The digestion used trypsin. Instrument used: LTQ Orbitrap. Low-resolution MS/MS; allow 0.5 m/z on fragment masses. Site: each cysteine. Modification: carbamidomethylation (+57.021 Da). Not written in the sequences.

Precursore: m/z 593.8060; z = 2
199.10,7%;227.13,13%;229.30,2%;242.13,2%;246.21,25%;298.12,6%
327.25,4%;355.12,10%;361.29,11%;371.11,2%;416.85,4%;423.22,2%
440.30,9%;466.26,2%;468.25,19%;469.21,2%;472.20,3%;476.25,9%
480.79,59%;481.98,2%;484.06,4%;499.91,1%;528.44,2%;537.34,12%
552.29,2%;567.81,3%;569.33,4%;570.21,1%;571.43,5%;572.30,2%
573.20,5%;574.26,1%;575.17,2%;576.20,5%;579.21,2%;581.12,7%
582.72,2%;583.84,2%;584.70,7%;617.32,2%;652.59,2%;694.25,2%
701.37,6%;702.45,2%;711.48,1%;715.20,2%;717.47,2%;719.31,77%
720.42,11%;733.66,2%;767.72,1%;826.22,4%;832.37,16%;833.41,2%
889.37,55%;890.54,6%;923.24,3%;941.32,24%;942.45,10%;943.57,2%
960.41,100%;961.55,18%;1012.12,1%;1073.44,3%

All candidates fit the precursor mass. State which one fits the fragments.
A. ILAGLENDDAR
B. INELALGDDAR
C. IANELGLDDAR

A; ILAGLENDDAR.

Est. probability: 99%
Annotation: 199.10 is a2 | 227.13 is b2 | 246.21 is y2 | 298.12 is b3 | 327.25 is a4 | 355.12 is b4 | 361.29 is y3 | 416.85 is y7++ | 440.30 is a5 | 468.25 is b5 | 469.21 is b5 13C | 476.25 is y4 | 480.79 is y9++ | 537.34 is y10++ | 569.33 is a6 | 573.20 is y5-NH3 | 574.26 is y5-NH3 13C | 584.70 is precursor-H2O++ | 701.37 is y6-H2O | 702.45 is y6-H2O 13C | 719.31 is y6 | 720.42 is y6 13C | 826.22 is b8 | 832.37 is y7 | 833.41 is y7 13C | 889.37 is y8 | 890.54 is y8 13C | 941.32 is b9 | 942.45 is b9 13C | 960.41 is y9 | 961.55 is y9 13C | 1073.44 is y10